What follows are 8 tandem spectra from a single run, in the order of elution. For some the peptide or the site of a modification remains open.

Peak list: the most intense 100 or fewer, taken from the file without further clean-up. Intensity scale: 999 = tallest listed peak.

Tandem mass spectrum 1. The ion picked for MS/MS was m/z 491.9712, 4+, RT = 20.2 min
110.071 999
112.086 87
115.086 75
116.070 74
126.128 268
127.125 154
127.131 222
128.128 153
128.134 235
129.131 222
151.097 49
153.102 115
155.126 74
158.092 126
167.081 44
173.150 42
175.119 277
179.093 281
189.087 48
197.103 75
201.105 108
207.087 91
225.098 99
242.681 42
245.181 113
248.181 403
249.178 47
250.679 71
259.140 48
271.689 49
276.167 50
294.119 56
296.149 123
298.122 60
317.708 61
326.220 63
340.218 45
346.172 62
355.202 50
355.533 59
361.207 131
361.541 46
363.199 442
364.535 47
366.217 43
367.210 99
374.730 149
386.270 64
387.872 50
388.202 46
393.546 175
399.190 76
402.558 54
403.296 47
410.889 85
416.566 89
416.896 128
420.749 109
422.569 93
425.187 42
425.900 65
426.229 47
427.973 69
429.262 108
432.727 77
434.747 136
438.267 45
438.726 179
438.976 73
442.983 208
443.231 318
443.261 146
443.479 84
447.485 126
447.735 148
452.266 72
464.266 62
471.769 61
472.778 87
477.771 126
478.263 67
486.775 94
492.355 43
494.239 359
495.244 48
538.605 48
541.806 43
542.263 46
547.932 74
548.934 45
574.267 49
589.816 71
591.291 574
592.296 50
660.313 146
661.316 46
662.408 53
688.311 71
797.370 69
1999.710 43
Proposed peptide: [TMT6plex]-RRHS[Phospho]HSHS[Phospho]PMSTR - 0.98
Molecular formula: C70[13C]4H124N29[15N]O27P2S
Bonds covered: 8 of 12
Residues whose order the peaks leave open: S4-S8
Identified fragments: 110.071 imm(H) | 112.086 imm(R-17) | 126.128 reporter ion | 127.125 reporter ion | 127.131 reporter ion | 128.128 reporter ion | 128.134 reporter ion | 129.131 reporter ion | 158.092 y1-17 | 175.119 y1 | 259.140 y2-17 | 271.689 b2^2 | 276.167 y2 | 296.149 y5^2 | 340.218 b3^2 | 346.172 y3-17 | 363.199 y3 | 374.730 b4-98^2 | 386.270 b1 | 399.190 y7-98^2 | 443.261 b5-98^2 | 486.775 b6-98^2 | 494.239 y4 | 495.244 y4+i | 574.267 y5-17 | 591.291 y5 | 592.296 y5+i | 660.313 y6-98 | 661.316 y6-98+i | 662.408 b3-17 | 797.370 y7-98

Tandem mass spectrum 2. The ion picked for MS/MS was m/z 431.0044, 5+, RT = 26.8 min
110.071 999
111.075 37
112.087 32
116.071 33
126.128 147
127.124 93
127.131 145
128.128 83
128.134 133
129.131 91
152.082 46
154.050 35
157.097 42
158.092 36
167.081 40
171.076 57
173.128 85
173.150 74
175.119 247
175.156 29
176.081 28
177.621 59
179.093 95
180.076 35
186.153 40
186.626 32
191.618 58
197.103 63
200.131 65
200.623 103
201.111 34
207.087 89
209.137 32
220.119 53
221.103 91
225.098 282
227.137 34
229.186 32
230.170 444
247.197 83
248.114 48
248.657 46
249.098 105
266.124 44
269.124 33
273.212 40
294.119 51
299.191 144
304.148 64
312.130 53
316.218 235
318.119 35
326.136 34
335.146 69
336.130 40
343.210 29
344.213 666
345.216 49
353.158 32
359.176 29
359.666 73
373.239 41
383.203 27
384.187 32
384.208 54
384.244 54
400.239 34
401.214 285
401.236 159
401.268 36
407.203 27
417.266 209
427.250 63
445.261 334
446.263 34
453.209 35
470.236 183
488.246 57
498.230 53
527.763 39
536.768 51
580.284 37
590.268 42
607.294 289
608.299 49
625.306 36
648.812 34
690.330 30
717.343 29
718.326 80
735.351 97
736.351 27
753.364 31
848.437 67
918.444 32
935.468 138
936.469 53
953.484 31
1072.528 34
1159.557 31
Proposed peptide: [TMT6plex]-NTPSQHSHSIQHS[Phospho]PER - 0.98
Molecular formula: C83[13C]4H137N29[15N]O32P
Bonds covered: 4 of 15
Residues whose order the peaks leave open: P3-S13, P14-E15
Identified fragments: 110.071 imm(H) | 111.075 imm(H)+i | 112.087 imm(R-17) | 126.128 reporter ion | 127.124 reporter ion | 127.131 reporter ion | 128.128 reporter ion | 128.134 reporter ion | 129.131 reporter ion | 158.092 y1-17 | 175.119 y1 | 197.103 int HS-28 | 201.111 y3^2 | 207.087 int HS-18 | 225.098 int HS | 230.170 intact tag | 266.124 int QH | 294.119 int SHS-18 | 304.148 y5-98^2 | 312.130 int SHS | 316.218 a1 | 335.146 int SQH-18 | 344.213 b1 | 345.216 b1+i | 353.158 int SQH | 383.203 y3-18 | 384.187 y3-17 | 401.214 y3 | 417.266 a2 | 427.250 b2-18 | 445.261 b2 | 446.263 b2+i | 470.236 y4-98 | 536.768 y9-98^2 | 580.284 y10-98^2 | 607.294 y5-98 | 608.299 y5-98+i | 648.812 y11-98^2 | 735.351 y6-98 | 736.351 y6-98+i | 848.437 y7-98 | 935.468 y8-98 | 936.469 y8-98+i | 1072.528 y9-98 | 1159.557 y10-98

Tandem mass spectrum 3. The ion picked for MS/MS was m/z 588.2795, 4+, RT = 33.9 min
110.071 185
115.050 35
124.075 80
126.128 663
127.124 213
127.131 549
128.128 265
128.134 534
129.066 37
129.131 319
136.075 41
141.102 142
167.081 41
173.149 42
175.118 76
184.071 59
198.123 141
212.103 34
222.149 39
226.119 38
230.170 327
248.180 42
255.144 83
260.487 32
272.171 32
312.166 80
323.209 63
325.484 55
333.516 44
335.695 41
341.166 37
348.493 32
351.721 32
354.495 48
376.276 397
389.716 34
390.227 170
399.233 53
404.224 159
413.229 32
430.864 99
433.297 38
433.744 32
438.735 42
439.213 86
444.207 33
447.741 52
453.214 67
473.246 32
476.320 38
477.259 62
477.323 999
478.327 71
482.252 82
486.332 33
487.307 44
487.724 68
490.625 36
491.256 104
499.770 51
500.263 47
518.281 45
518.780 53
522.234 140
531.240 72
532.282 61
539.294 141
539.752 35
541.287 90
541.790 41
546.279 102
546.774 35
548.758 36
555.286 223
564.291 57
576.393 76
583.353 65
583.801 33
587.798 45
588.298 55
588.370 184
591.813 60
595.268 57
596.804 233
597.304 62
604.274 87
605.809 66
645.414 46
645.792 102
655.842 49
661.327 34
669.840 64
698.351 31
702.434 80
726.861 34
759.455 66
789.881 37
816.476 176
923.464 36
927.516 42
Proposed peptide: [TMT6plex]-GRAS[Phospho]SHSSQTQGGGS[Phospho]VTK[TMT6plex] - 0.75; else [TMT6plex]-GRASS[Phospho]HSSQTQGGGS[Phospho]VTK[TMT6plex] - 0.25
The site of the modification is ambiguous.
Identified fragments for the leading candidate: 110.071 imm(H) | 115.050 int GG | 126.128 reporter ion | 127.124 reporter ion | 127.131 reporter ion | 128.128 reporter ion | 128.134 reporter ion | 129.131 reporter ion | 222.149 b2^2 | 230.170 intact tag | 323.209 y4-98^2 | 335.695 b5-98^2 | 341.166 b4^2 | 351.721 y5-98^2 | 376.276 y1 | 404.224 b6-98^2 | 444.207 b6-18^2 | 447.741 b7-98^2 | 453.214 b6^2 | 477.323 y2 | 478.327 y2+i | 486.332 a3 | 487.724 b7-18^2 | 491.256 b8-98^2 | 531.240 b8-18^2 | 555.286 b9-98^2 | 576.393 y3 | 583.353 b4-98 | 595.268 b9-18^2 | 604.274 b9^2 | 605.809 b10-98^2 | 645.414 y4-98 | 645.792 b10-18^2 | 669.840 b11-98^2 | 698.351 b12-98^2 | 702.434 y5-98 | 726.861 b13-98^2 | 759.455 y6-98 | 816.476 y7-98

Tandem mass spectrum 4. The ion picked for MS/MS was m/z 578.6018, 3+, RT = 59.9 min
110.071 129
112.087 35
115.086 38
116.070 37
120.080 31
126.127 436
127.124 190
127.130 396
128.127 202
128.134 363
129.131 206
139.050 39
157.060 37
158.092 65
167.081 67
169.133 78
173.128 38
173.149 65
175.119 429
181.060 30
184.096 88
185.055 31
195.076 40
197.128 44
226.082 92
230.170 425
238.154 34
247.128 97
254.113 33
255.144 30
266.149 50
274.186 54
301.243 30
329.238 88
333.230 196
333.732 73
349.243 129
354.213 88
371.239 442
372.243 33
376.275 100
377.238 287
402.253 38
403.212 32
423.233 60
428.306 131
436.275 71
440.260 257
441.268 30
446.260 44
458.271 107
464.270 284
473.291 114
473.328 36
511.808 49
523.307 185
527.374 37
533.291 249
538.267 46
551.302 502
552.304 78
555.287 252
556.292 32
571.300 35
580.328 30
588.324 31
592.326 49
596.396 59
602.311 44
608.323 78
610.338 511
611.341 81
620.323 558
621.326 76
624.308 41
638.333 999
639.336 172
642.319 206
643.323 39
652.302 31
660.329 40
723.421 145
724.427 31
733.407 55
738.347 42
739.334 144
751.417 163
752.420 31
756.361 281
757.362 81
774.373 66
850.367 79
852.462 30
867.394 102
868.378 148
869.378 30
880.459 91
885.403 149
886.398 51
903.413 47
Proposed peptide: [TMT6plex]-FSSSIENSDS[Phospho]PVR - 0.95
Molecular formula: C67[13C]4H114N18[15N]O29P
Bonds covered: 9 of 12
Residues whose order the peaks leave open: N7-S10
Identified fragments: 112.087 imm(R-17) | 120.080 imm(F) | 126.127 reporter ion | 127.124 reporter ion | 127.130 reporter ion | 128.127 reporter ion | 128.134 reporter ion | 129.131 reporter ion | 158.092 y1-17 | 169.133 int PV-28 | 175.119 y1 | 197.128 int PV | 230.170 intact tag | 274.186 y2 | 349.243 a1 | 354.213 y3-17 | 371.239 y3 | 372.243 y3+i | 377.238 b1 | 436.275 a2 | 440.260 y4-98 | 441.268 y4-98+i | 446.260 b2-18 | 464.270 b2 | 523.307 a3 | 533.291 b3-18 | 551.302 b3 | 552.304 b3+i | 555.287 y5-98 | 556.292 y5-98+i | 610.338 a4 | 611.341 a4+i | 620.323 b4-18 | 621.326 b4-18+i | 638.333 b4 | 639.336 b4+i | 642.319 y6-98 | 643.323 y6-98+i | 723.421 a5 | 724.427 a5+i | 733.407 b5-18 | 751.417 b5 | 752.420 b5+i | 756.361 y7-98 | 757.362 y7-98+i | 852.462 a6 | 867.394 prec^2 | 880.459 b6 | 885.403 y8-98

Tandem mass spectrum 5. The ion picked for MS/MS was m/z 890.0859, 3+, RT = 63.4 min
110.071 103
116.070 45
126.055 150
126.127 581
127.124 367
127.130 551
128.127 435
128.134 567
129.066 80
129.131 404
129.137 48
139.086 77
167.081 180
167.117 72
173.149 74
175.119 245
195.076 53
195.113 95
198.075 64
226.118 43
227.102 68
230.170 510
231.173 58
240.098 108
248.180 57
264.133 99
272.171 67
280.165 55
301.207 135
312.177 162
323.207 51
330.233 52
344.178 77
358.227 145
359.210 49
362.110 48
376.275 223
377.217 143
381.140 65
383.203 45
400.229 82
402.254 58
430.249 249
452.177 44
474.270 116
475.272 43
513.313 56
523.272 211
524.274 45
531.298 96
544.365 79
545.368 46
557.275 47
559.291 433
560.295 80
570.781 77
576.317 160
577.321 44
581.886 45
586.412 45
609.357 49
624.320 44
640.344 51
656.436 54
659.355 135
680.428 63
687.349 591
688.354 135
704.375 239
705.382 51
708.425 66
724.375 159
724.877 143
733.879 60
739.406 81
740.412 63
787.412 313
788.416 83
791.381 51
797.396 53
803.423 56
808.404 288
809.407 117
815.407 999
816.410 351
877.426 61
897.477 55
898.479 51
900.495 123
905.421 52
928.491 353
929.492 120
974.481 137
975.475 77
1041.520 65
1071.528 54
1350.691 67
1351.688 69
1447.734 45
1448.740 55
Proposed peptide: [TMT6plex]-AEEQQLPPPLS[Phospho]PPS[Phospho]PSTPNHR - 0.99
Molecular formula: C107[13C]4H177N30[15N]O41P2
Bonds covered: 11 of 20
Residues whose order the peaks leave open: P7-S14, P15-S16, P18-N19
Identified fragments: 110.071 imm(H) | 126.127 reporter ion | 127.124 reporter ion | 127.130 reporter ion | 128.127 reporter ion | 128.134 reporter ion | 129.131 reporter ion | 129.137 reporter ion | 167.117 int PP-28 | 175.119 y1 | 195.113 int PP | 230.170 intact tag | 231.173 intact tag+i | 301.207 b1 | 312.177 y2 | 362.110 int S[Phospho]PP | 402.254 a2 | 430.249 b2 | 523.272 y4 | 524.274 y4+i | 531.298 a3 | 559.291 b3 | 560.295 b3+i | 624.320 y5 | 659.355 a4 | 687.349 b4 | 688.354 b4+i | 787.412 a5 | 788.416 a5+i | 791.381 y7-17 | 797.396 b5-18 | 808.404 y7 | 809.407 y7+i | 815.407 b5 | 816.410 b5+i | 877.426 y8-98 | 900.495 a6 | 928.491 b6 | 929.492 b6+i | 974.481 y9-98 | 1071.528 y10-98

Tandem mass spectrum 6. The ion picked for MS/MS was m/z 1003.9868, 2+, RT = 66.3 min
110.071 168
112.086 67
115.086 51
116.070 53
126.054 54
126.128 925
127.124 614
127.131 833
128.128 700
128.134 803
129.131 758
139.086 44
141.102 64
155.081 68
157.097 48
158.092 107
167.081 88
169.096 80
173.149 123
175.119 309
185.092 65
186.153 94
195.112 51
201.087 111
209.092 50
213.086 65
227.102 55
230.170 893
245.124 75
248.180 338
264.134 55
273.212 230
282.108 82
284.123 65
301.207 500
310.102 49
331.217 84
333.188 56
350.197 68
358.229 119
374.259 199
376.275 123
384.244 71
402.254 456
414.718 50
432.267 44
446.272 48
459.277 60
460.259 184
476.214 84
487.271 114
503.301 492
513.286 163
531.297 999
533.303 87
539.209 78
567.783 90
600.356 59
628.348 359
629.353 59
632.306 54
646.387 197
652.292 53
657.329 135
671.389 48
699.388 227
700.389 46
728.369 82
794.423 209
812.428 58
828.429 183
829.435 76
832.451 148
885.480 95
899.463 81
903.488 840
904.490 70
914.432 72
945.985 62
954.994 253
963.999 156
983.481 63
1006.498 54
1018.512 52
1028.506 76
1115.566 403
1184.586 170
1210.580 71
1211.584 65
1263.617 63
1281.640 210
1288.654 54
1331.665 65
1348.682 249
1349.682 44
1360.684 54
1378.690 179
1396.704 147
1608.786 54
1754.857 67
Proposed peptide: [TMT6plex]-ATEPPS[Phospho]PDAGELSLASR - 0.99
Molecular formula: C79[13C]4H137N21[15N]O33P
Bonds covered: 13 of 16
Residues whose order the peaks leave open: P5-S6, G10-E11, A15-S16
Identified fragments: 112.086 imm(R-17) | 126.128 reporter ion | 127.124 reporter ion | 127.131 reporter ion | 128.128 reporter ion | 128.134 reporter ion | 129.131 reporter ion | 158.092 y1-17 | 175.119 y1 | 185.092 int PD-28 | 195.112 int PP | 209.092 int EP-18 | 213.086 int PD | 227.102 int EP | 230.170 intact tag | 245.124 y2-17 | 273.212 a1 | 284.123 int PDA | 301.207 b1 | 333.188 y3 | 374.259 a2 | 384.244 b2-18 | 402.254 b2 | 446.272 y4 | 503.301 a3 | 513.286 b3-18 | 531.297 b3 | 533.303 y5 | 600.356 a4 | 628.348 b4 | 629.353 b4+i | 646.387 y6 | 794.423 b6-98 | 832.451 y8 | 885.480 y9-18 | 903.488 y9 | 904.490 y9+i | 954.994 prec-98^2 | 1006.498 b8-98 | 1018.512 y10 | 1115.566 y11 | 1184.586 y12-98 | 1281.640 y13-98 | 1378.690 y14-98 | 1608.786 y16-98

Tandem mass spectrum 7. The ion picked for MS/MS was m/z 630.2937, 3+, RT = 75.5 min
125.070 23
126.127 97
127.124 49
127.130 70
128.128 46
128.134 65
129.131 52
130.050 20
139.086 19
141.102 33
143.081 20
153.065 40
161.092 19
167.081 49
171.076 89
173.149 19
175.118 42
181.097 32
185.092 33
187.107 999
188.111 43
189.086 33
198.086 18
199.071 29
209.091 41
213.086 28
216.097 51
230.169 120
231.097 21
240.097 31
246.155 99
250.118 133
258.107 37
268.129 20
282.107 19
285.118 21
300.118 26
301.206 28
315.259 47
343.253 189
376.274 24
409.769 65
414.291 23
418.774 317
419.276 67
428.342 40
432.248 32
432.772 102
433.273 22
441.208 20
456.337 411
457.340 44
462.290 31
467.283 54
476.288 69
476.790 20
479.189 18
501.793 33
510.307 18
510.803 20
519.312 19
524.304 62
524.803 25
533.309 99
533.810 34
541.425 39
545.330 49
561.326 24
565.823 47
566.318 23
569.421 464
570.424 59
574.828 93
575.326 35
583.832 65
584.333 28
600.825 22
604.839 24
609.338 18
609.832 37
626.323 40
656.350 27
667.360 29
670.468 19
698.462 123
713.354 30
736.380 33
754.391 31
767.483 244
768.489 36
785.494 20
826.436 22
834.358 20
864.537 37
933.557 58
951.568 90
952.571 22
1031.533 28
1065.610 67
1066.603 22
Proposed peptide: [TMT6plex]-ALS[Phospho]SDS[Phospho]ILSPAPDAR - 0.35; else [TMT6plex]-ALSS[Phospho]DS[Phospho]ILSPAPDAR - 0.35; else [TMT6plex]-ALS[Phospho]S[Phospho]DSILSPAPDAR - 0.15; else another sequence or form - 0.15
The site of the modification is ambiguous.
Identified fragments for the leading candidate: 126.127 reporter ion | 127.124 reporter ion | 127.130 reporter ion | 128.128 reporter ion | 128.134 reporter ion | 129.131 reporter ion | 175.118 y1 | 181.097 y3^2 | 230.169 intact tag | 246.155 y2 | 301.206 b1 | 414.291 b2 | 441.208 y4-17 | 626.323 y6 | 713.354 y7 | 826.436 y8

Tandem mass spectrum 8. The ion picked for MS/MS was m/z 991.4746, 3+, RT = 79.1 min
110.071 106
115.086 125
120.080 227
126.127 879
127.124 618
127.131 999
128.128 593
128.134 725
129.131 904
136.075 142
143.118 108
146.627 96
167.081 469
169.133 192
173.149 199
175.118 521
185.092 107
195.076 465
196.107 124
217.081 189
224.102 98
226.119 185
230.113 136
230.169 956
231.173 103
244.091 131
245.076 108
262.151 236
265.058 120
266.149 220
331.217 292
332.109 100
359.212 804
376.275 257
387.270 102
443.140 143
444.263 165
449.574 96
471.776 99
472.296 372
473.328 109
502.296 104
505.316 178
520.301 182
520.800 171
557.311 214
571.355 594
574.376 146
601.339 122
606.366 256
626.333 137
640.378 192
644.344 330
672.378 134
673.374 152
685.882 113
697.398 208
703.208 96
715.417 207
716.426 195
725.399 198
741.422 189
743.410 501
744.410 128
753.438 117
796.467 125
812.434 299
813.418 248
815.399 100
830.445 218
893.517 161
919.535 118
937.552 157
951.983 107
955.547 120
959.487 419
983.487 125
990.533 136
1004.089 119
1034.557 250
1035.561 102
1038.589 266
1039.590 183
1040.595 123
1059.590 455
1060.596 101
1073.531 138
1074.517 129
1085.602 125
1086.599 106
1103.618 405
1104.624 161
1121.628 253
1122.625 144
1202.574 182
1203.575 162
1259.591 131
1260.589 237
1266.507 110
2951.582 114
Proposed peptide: [TMT6plex]-EPTSVSENEGIST[Phospho]IPSPVTS[Phospho]PVLSR - 0.45; else [TMT6plex]-EPTSVSENEGIS[Phospho]TIPSPVTS[Phospho]PVLSR - 0.40; else [TMT6plex]-EPTSVSENEGISTIPS[Phospho]PVTS[Phospho]PVLSR - 0.10
The site of the modification is ambiguous.
Identified fragments for the leading candidate: 126.127 reporter ion | 127.124 reporter ion | 127.131 reporter ion | 128.128 reporter ion | 128.134 reporter ion | 129.131 reporter ion | 175.118 y1 | 230.169 intact tag | 231.173 intact tag+i | 262.151 y2 | 331.217 a1 | 359.212 b1 | 557.311 b3 | 571.355 y5 | 626.333 b4-18 | 640.378 y6-98 | 644.344 b4 | 715.417 a5 | 716.426 a5+i | 725.399 b5-18 | 741.422 y7-98 | 743.410 b5 | 744.410 b5+i | 812.434 b6-18 | 830.445 b6 | 937.552 y9-98 | 959.487 b7 | 1073.531 b8 | 1121.628 y11-98 | 1122.625 y11-98+i | 1202.574 b9 | 1203.575 b9+i | 1259.591 b10

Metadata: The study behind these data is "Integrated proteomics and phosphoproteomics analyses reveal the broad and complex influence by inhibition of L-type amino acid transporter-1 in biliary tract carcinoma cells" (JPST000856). Sample species: Homo sapiens. Sample conditions: strain: HuCCT1; material: biliary tract cancer cells; extract: IMAC phosphopeptide enrichment. For digestion, trypsin was used. The mass spectrometer used for acquisition was Q Exactive.